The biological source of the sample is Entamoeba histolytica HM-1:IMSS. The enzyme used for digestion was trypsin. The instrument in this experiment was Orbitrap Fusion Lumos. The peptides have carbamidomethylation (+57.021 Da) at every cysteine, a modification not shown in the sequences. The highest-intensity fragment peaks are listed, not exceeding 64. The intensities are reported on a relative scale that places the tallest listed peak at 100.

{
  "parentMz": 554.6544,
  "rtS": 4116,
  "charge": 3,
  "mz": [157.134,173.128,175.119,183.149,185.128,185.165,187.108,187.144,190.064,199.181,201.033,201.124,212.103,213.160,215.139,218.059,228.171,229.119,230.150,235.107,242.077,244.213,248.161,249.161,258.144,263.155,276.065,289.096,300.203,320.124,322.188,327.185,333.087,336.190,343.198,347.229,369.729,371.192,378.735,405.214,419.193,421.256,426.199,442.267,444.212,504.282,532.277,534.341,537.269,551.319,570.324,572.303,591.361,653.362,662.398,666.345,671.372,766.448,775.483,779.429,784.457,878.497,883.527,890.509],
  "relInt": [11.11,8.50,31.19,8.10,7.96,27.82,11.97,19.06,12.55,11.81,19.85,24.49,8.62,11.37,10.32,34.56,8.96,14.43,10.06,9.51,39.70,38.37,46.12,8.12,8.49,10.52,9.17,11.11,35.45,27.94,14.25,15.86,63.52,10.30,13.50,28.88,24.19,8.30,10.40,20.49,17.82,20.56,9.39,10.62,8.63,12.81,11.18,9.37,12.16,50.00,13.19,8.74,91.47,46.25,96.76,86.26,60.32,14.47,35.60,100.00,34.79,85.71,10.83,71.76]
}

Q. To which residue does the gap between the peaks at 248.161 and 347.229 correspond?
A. The observed gap, 99.068, agrees with the residue mass of valine (V), 99.068.

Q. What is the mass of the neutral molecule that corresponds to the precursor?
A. The neutral mass is 1660.941 Da, from (m/z − 1.00728) × 3.

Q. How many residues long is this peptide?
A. Number of residues: 15.

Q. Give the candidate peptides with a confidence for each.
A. VKDVQTIVLN(deam)GFVTK
Conf.: 0.99

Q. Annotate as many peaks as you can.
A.
* 779.429 = y(7)
* 666.345 = y(6)
* 878.497 = y(8)
* 671.372 = b(6)
* 551.319 = y(5)
* 653.362 = b(6)-H2O
* 248.161 = y(2)
* 784.457 = b(7)
* 347.229 = y(3)
* 320.124 = int(N(deam)GF)
* 405.214 = int(GFVT)
* 419.193 = int(N(deam)GFV)
* 327.185 = b(6)-H2O++
* 766.448 = b(7)-H2O
* 343.198 = b(3)
* 570.324 = b(5)
* 883.527 = b(8)
* 442.267 = b(4)
* 336.190 = b(6)++
* 230.150 = y(2)-H2O
* 228.171 = b(2)
* 444.212 = int(DVQT)

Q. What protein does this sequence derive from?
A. 40S ribosomal protein S24, putative (EHI_078300, C4M549), residues 53 to 67 (other genes whose proteins hold it: 1).

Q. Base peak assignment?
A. m/z 779.429 corresponds to y(7), i.e. the last 7 residues (LNGFVTK), charge 1+.

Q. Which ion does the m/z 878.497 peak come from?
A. The m/z 878.497 peak is y(8), meaning the last 8 residues (VLNGFVTK), charge 1+.